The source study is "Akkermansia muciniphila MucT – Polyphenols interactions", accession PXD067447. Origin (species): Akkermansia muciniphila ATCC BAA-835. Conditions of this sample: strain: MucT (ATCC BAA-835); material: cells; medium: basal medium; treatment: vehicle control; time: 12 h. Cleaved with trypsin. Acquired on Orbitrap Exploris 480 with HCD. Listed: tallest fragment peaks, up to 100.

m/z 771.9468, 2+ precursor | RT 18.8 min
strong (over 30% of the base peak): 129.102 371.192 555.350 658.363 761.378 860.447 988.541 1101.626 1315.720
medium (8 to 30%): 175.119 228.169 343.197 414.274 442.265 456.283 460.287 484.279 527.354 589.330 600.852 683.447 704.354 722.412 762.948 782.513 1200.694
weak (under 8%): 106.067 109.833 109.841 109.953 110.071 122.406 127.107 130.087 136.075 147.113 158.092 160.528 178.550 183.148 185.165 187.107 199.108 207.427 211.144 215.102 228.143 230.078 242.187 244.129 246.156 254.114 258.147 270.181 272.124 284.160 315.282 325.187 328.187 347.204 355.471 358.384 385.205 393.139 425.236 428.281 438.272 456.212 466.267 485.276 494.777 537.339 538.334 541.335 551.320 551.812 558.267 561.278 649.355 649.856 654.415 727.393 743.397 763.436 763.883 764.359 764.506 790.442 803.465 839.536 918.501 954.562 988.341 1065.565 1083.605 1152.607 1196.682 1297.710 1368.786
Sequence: VKDVIKVGDEITAR
Match probability: 0.99
Lower-ranked matches: -
Modifications: none; Elemental formula: C67H119N19O22; Theoretical neutral mass: 1541.8777 Da; Matched intensity: 80%; Bond coverage: 13 of 13; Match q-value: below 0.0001; Organism: Akkermansia muciniphila; Stretches of unproven order: none
Marked peaks: y1-NH3 158.092, y1 175.119, int DV-CO 187.107, b2-NH3 211.144, int DV 215.102, b2 228.169, int IK 242.187, int KD 244.129, y2 246.156, int VGD 272.124, b3-H2O 325.187, int DVI 328.187, b3 343.197, y3 347.204, a4 414.274, b4-NH3 425.236, b4 442.265, int KDVI 456.283, y4 460.287, y9²⁺ 494.777, a5 527.354, b5-H2O 537.339, y10²⁺ 551.320, b5 555.350, y5 589.330, y11²⁺ 600.852, y12-H2O²⁺ 649.355, y12-NH3²⁺ 649.856, y12²⁺ 658.363, b6 683.447, y6 704.354, y13²⁺ 722.412, y7 761.378, precursor-H2O²⁺ 762.948, precursor-NH3²⁺ 763.436, b7-H2O 764.506, b7 782.513, b8 839.536, y8 860.447, b9 954.562, y9 988.541, b10 1083.605, y10 1101.626, b11 1196.682, y11 1200.694, y12-H2O 1297.710, y12 1315.720
Likely also present: DNYSFQTDRGTLK (2+), giving y1 147.113, b2 230.078, b3 393.139, y7 790.442, y8 918.501, y9 1065.565, y10 1152.607